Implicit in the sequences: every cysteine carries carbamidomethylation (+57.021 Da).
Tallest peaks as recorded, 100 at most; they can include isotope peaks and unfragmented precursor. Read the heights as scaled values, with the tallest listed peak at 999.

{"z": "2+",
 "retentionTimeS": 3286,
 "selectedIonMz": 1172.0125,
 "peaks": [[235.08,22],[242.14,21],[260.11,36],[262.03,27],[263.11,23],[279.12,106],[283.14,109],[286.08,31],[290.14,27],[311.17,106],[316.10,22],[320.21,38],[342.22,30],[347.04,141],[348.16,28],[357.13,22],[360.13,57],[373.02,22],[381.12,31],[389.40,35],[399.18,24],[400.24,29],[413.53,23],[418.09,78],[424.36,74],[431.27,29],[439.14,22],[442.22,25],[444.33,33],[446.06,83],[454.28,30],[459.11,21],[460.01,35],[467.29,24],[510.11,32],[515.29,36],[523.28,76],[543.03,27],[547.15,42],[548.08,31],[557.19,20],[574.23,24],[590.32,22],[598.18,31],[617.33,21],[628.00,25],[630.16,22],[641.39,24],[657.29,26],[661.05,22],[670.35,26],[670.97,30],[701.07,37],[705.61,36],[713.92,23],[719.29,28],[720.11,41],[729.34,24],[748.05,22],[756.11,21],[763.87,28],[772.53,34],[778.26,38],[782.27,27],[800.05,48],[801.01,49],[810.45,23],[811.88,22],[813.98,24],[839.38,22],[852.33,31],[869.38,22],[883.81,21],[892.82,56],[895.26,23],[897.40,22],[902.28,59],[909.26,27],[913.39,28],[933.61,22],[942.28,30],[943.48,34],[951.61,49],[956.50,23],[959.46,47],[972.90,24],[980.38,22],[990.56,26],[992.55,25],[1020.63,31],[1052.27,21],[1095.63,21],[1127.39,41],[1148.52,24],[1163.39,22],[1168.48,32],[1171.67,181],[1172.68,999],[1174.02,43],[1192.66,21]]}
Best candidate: DNGHVM[Oxidation]MTGPAETVCEGVYFL 85%; DNGHVMM[Oxidation]TGPAETVCEGVYFL 10%
Positional isomers that this scan does not fully resolve.
Modified residues: oxidation on M6
Calculated mass: 2342.0017 Da
Error: +3.7 ppm
Share of listed intensity explained: 11%
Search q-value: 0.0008
From protein: Diaminopimelate epimerase (dapF, O32114)
Position in protein: 264-284
Marked peaks, assuming the first:
- 279.12: y2
- 442.22: y3
- 598.18: y5
- 670.35: b6
- 801.01: b7
- 869.38: y7-H2O
- 902.28: b8
- 942.28: b9-NH3
- 951.61: b18++
- 959.46: b9
- 1127.39: b11

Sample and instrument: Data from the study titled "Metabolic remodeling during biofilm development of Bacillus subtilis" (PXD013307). This sample is of Bacillus subtilis subsp. subtilis NCIB 3610 = ATCC 6051 = DSM 10 origin. The sample: strain: NCIB 3610; material: pellicle biofilm cells; time: 32 h. The enzyme used for digestion was trypsin. Fragmented by HCD. MS2 resolution: low (0.5 m/z tolerance).